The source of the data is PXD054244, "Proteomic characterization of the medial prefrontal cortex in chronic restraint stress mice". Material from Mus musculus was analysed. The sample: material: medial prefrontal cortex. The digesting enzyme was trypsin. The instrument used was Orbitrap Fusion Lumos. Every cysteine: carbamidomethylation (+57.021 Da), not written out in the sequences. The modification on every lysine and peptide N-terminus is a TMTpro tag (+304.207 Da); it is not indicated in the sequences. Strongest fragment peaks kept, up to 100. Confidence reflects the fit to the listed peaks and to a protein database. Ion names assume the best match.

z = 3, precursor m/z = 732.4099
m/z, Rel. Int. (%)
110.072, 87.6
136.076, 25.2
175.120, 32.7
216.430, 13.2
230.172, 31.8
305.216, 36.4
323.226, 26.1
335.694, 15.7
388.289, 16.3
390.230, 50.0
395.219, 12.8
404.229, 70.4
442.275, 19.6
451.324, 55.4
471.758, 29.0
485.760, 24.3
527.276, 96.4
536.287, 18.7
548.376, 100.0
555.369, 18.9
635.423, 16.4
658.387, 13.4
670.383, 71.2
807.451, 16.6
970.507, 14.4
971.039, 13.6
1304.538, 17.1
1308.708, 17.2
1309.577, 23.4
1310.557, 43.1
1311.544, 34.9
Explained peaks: y1 at 451.324, y2 at 548.376, b1 at 442.275, b2 at 555.369, b3 at 670.383, b3(2+) at 335.694, b4 at 807.451, b4(2+) at 404.229, b5 at 970.507, b5(2+) at 485.760, b6(2+) at 536.287, b4-18(2+) at 395.219, b6-18(2+) at 527.276, imm(H) at 110.072, imm(Y) at 136.076, intact tag at 305.216
Top candidate: HLDHYTVYNLSPK, probability 99%
Mods: only the fixed ones; Formula: C89[13C]14H157N21[15N]4O27; Error: +2.1 ppm; Matched intensity: 64%; Bond coverage: 8 of 12; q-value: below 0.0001; From protein: Auxilin (Dnajc6, Q80TZ3); Residues: 127-139; Organism: Mus musculus; Order not shown by the fragments: V7-S11